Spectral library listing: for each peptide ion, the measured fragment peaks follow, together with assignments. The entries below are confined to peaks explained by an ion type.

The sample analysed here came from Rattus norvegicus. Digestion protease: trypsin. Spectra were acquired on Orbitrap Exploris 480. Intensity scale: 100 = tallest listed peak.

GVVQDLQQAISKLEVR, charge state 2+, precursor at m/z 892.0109
129.102 54 a2
157.097 32 b2
175.119 43 y1
228.134 45 internal VQ
243.135 10 internal LE
244.093 27 internal QD
256.165 38 b3
274.187 51 y2
343.161 45 internal VQD
357.176 22 internal QDL
384.225 9 b4
403.229 20 y3
456.248 8 internal VQDL
499.251 21 b5
516.314 25 y4
577.831 7 y10-NH3 2+
612.332 19 b6
642.885 15 y11 2+
644.409 21 y5
700.397 16 y12 2+
731.441 79 y6
755.917 26 y13-NH3 2+
764.429 18 y13 2+
764.929 22 y13 2+ M+1
813.963 32 y14 2+
814.464 34 y14 2+ M+1
844.525 51 y7
868.453 10 b8
883.499 17 precursor-NH3 2+
915.562 81 y8
939.492 10 b9
1043.621 100 y9
1171.678 87 y10
1284.762 44 y11
1399.793 62 y12
1527.846 42 y13
How sure: 99%

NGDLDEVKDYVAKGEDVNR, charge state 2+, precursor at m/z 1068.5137
136.076 4 immonium Y
172.072 22 b2
175.119 26 y1
201.123 4 internal DL-CO
229.118 6 internal DL
244.129 5 internal KD
245.076 7 internal DE
287.099 36 b3
289.161 7 y2
344.144 8 internal DLD
358.160 8 internal LDE
388.230 47 y3
400.182 12 b4
472.239 4 internal DEVK
503.257 19 y4
515.209 22 b5
616.257 4 a6
632.299 5 y5
644.251 25 b6
689.321 64 y6
697.359 16 y12 2+
715.328 9 a7
743.319 19 b7
746.891 19 y13 2+
802.408 10 y14-H2O 2+
811.411 27 y14 2+
817.416 39 y7
868.928 12 y15 2+
888.453 83 y8
925.467 43 y16 2+
982.977 6 y17 2+
986.442 28 b9
1011.494 12 y18 2+
1059.510 26 precursor-H2O 2+
1060.004 82 precursor-NH3 2+
1121.505 6 a10
1149.505 17 b10
1150.588 74 y10
1265.612 89 y11
1319.611 9 b12
1393.707 100 y12
1447.705 10 b13
1492.780 36 y13
1621.824 14 y14
1736.845 17 y15
1748.808 15 b16
How sure: 99%